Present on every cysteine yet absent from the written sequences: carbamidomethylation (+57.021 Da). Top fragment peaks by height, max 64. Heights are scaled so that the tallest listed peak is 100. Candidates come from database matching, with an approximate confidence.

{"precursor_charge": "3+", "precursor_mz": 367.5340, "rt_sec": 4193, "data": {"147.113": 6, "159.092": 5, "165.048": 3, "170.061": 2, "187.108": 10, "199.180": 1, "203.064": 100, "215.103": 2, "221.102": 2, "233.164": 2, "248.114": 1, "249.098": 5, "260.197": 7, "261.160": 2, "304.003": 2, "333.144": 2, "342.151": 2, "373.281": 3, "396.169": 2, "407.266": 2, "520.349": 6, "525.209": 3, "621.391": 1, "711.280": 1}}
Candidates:
  QHFEWLIK	90%
PTMs: none
Chemical formula: C54H77N13O12
Calculated monoisotopic mass: 1099.5815 Da
Precursor mass error: -1.2 ppm
Matched intensity: 19%
From protein: Prolyl endopeptidase (PREP, Q9XTA2)
Protein positions: 606-613
Organism: Bos taurus
Observed mass: 1099.580 Da
Stretches of unproven order: Q1-W5
Assignments: 147.11: y(1); 159.09: imm W; 248.11: b(2)-18; 249.10: b(2)-17; 260.20: y(2); 373.28: y(3); 396.17: b(3)-17; 525.21: b(4)-17; 711.28: b(5)-17

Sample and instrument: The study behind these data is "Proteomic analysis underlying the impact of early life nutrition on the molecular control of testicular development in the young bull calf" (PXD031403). The sample was taken from Bos taurus. Conditions of this sample: material: testes parenchyma. Protein cleavage by trypsin. Mass spectrometer: Q Exactive. Fragmentation method: HCD.